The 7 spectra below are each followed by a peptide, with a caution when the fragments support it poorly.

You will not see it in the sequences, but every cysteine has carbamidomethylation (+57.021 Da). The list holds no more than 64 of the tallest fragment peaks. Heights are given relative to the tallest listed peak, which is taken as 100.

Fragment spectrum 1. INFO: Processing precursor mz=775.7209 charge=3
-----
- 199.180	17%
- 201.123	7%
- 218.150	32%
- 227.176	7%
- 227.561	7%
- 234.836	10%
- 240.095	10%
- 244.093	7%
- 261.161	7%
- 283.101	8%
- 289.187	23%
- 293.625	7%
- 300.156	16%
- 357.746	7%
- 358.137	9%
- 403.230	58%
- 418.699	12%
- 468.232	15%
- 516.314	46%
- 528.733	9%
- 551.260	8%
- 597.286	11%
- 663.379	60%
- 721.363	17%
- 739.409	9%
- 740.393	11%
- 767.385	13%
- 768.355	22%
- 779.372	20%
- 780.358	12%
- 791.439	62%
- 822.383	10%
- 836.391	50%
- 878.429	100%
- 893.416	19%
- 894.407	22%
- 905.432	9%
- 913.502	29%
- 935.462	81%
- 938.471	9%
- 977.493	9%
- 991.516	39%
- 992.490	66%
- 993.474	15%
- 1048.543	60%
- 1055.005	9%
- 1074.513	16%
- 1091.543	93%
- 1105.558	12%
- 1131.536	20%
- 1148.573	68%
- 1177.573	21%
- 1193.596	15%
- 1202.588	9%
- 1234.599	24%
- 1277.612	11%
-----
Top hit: DNNDILHGGVLLPEFAQ(deam)SWAK (confidence 0.25); alternatively DNNDILHGGVLLEPFAQ(deam)SWAK (confidence 0.10)
The order of two neighbouring residues is in doubt.
Explained peaks for the leading candidate: y2-17 at 201.123, y2 at 218.150, b7 at 822.383, y18^2+ at 991.516, y19^2+ at 1048.543, y20^2+ at 1105.558, b11-17 at 1131.536, b11 at 1148.573, y10 at 1177.573

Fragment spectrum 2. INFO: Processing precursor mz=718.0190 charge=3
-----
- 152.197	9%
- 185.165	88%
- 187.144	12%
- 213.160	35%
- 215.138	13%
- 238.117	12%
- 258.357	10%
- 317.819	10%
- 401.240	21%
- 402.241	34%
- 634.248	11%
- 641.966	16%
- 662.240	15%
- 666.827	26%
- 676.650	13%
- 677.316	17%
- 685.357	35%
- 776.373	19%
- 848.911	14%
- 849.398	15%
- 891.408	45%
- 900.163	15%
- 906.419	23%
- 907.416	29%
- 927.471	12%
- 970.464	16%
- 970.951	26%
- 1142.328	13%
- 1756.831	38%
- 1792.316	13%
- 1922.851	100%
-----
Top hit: VLQDSYNALEKN(deam)SNDALEK (confidence 0.75); alternatively VLQDSYNALEKNSN(deam)DALEK (confidence 0.10)
These differ only in where the modification sits.
Explained peaks for the leading candidate: a2 at 185.165, b2 at 213.160, y12^2+ at 666.827, y7 at 776.373, y15^2+ at 848.911, b8 at 891.408, y16^2+ at 906.419, y17^2+ at 970.464, y17-17 at 1922.851

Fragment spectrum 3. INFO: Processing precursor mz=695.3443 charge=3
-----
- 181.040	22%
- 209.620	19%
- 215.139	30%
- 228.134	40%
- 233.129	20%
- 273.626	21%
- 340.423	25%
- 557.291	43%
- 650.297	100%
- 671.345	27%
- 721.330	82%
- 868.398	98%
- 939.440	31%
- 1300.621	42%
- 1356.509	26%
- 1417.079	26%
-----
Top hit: INADEKLPYTAFAN(deam)SDSVK (confidence 0.80)
Explained peaks: b2 at 228.134, y6 at 650.297, b6 at 671.345, y7 at 721.330, y8 at 868.398, y9 at 939.440, y12 at 1300.621

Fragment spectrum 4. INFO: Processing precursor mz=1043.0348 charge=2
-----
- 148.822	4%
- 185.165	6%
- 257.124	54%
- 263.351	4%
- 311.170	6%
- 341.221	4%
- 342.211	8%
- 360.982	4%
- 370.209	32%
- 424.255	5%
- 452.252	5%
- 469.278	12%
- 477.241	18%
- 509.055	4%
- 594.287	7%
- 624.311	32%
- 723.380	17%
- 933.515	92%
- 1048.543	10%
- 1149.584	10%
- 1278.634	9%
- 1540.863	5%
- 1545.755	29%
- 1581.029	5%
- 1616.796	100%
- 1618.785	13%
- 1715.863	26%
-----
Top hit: GAQLVAD(-h2o)GLETDPIVFTSNR (confidence 0.85)
Explained peaks: b3 at 257.124, internal-QLV at 341.221, a4 at 342.211, b4 at 370.209, b5-17 at 452.252, b5 at 469.278, y4 at 477.241, y5 at 624.311, y6 at 723.380, y8 at 933.515, y9 at 1048.543, y10 at 1149.584, y11 at 1278.634, y14 at 1545.755, y15 at 1616.796, y16 at 1715.863

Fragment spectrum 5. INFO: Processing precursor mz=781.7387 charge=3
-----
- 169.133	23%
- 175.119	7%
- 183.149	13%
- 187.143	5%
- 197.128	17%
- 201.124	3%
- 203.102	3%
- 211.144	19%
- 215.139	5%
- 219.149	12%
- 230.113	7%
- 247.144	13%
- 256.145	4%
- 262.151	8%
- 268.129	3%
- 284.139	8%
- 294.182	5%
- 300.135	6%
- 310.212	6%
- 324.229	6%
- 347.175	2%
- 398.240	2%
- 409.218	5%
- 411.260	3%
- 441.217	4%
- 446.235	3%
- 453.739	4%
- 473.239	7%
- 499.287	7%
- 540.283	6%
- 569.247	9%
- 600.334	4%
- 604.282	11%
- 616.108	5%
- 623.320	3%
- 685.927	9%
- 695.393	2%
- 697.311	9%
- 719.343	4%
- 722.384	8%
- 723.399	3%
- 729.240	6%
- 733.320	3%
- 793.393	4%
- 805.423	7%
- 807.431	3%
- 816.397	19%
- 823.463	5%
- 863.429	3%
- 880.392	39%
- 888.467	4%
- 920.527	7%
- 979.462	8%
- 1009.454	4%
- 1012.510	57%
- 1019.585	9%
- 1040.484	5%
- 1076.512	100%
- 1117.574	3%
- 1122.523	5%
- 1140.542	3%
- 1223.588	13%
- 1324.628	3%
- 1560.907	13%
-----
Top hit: VFAQYLTTTQIPVFEYM(ox)FK isolated at M+1 (confidence 0.80); alternatively VFAQYLTTTQ(deam)IPVFEYM(ox)FK (confidence 0.10)
Either deamidation, or the instrument picked a heavier isotope.
Explained peaks for the leading candidate: a2 at 219.149, b2 at 247.144, y2 at 294.182, internal-IPV at 310.212, y3 at 441.217, b4 at 446.235, internal-PVFE at 473.239, y4-64 at 540.283, y4 at 604.282, b6 at 722.384, y5 at 733.320, b7-18 at 805.423, y6-64 at 816.397, y6 at 880.392, y7 at 979.462, y8-64 at 1012.510, y8 at 1076.512

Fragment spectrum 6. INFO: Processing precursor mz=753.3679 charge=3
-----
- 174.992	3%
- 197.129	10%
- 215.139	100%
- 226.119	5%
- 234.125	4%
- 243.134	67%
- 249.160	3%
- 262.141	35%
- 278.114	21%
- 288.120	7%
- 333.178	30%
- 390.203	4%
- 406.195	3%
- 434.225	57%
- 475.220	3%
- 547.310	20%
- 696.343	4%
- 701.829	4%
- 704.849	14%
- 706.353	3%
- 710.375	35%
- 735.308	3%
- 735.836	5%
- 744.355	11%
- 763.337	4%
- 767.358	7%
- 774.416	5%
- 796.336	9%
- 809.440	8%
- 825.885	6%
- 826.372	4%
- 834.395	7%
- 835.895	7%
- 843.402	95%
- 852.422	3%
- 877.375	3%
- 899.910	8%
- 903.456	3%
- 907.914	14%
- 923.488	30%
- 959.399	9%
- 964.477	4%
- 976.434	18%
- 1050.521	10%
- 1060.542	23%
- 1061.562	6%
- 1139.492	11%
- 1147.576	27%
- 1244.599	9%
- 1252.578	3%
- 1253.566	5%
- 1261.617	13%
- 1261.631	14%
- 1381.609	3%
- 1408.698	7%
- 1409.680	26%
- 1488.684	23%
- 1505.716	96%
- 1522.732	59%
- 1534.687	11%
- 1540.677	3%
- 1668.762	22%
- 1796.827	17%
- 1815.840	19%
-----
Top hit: none found

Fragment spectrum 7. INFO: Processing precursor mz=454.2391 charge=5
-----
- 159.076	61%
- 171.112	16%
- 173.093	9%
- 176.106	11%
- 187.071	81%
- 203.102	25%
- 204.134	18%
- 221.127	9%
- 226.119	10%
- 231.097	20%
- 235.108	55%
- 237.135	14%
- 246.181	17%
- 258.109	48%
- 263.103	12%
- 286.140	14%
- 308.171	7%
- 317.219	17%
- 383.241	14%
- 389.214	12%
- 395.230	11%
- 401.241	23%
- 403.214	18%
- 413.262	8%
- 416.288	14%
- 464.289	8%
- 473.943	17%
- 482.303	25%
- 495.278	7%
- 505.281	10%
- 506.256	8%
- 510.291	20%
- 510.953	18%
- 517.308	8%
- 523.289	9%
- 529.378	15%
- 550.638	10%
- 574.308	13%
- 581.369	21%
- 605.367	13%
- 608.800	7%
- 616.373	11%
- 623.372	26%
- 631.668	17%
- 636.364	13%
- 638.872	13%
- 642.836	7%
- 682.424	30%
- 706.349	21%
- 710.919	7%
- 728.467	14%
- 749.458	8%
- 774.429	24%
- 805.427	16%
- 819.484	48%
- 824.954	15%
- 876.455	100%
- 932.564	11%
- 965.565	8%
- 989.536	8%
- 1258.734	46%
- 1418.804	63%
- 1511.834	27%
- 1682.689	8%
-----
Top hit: GEAVDFTEAADKTIHTVVHVK (confidence 0.99)
Explained peaks: a2 at 159.076, internal-AV at 171.112, b2 at 187.071, internal-TE-28 at 203.102, internal-TE at 231.097, internal-DF-28 at 235.108, internal-VH at 237.135, y2 at 246.181, b3 at 258.109, internal-DF at 263.103, internal-AVD at 286.140, y3 at 383.241, y7-18^2+ at 401.241, y4 at 482.303, y9^2+ at 517.308, y5 at 581.369, y11^2+ at 638.872, y6 at 682.424, y14^2+ at 774.429, y7 at 819.484, y15^2+ at 824.954, y8 at 932.564, y11-18 at 1258.734, y13 at 1418.804

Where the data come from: Taxon: Flavobacterium johnsoniae. Digestion protease: trypsin. Instrument | Q Exactive Plus. Fragment peaks have been charge-reduced to 1+ wherever their charge could be determined.